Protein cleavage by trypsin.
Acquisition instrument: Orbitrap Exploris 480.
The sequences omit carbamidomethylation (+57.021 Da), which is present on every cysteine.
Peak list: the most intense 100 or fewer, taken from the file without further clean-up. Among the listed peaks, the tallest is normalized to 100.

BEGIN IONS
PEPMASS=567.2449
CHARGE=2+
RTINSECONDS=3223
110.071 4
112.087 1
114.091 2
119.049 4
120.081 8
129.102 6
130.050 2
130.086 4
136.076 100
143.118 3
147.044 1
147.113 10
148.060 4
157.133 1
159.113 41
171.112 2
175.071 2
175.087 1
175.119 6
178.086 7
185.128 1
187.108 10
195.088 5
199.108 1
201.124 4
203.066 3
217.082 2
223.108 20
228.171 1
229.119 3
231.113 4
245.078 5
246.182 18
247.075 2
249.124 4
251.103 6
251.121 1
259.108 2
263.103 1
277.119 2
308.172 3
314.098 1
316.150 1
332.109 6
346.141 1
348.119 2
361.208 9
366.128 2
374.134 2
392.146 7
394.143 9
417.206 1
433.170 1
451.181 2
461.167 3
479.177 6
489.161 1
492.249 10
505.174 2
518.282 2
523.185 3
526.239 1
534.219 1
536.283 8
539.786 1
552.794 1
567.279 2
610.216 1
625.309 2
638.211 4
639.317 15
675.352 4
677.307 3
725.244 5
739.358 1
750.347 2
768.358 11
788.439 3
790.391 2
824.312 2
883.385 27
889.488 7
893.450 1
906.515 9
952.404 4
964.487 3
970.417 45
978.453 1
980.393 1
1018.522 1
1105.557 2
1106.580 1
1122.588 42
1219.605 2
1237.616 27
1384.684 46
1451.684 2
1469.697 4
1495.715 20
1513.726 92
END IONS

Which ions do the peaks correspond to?
147.113: y1 +K | 246.182: y2 +V | 361.208: y3 +D | 492.249: y4 +M | 639.317: y5 +F | 768.358: y6 +E | 883.385: y7 +D | 970.417: y8 +S | 251.103: b2 +YS | 366.128: b3 +D | 129.102: y1-18 | 130.086: y1-17 | 228.171: y2-18 | 750.347: y6-18 | 952.404: y8-18 | 348.119: b3-18 | 223.108: a2 | 314.098: int. SDE-18 | 332.109: int. SDE | 346.141: int. MDV | 374.134: int. DEF-18 | 392.146: int. DEF | 394.143: int. FMD | 479.177: int. SDEF | 523.185: int. DEFM | 120.081: F immonium | 136.076: Y immonium

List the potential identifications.
YSDEFMDVK (almost certain, 99%)

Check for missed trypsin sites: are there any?
No missed cleavages.

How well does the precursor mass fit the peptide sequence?
The calculated m/z comes out at 567.2446, for an error of +0.5 ppm.

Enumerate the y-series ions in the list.
y1, y2, y3, y4, y5, y6, y7 and y8.

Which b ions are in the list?
b2 and b3.